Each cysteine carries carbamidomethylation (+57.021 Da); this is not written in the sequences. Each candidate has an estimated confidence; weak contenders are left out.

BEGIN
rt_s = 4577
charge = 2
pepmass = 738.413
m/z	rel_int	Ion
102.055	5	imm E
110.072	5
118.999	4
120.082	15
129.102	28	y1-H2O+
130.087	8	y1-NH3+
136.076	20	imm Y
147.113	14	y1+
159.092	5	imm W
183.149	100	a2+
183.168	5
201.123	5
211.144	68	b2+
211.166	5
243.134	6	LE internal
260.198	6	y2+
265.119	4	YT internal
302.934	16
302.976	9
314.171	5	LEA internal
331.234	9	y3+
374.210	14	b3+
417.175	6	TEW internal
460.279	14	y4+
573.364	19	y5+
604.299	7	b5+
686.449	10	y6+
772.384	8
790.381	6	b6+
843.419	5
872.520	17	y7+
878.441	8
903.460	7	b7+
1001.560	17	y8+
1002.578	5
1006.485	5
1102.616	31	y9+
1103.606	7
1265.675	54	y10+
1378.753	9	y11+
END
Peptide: PLYTEWILEAIK (0.99)
PTMs: none
Elemental formula: C72H110N14O19
Share of listed intensity explained: 83%
Backbone bonds with an ion: 11 of 11
Protein: Histone acetyltransferase KAT6A (KAT6A, Q92794)
Residues: 7-18
Termini: one end was not made by the enzyme
Residues whose order the peaks leave open: none

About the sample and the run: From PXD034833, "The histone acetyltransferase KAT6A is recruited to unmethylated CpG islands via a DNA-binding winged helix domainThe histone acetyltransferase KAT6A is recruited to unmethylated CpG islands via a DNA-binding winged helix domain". Sample organism: Homo sapiens. Sample conditions: strain: HEK293; material: cells; extract: FLAG immunoprecipitation. Enzyme: trypsin. The spectra come from Q Exactive HF, and fragmentation was by HCD.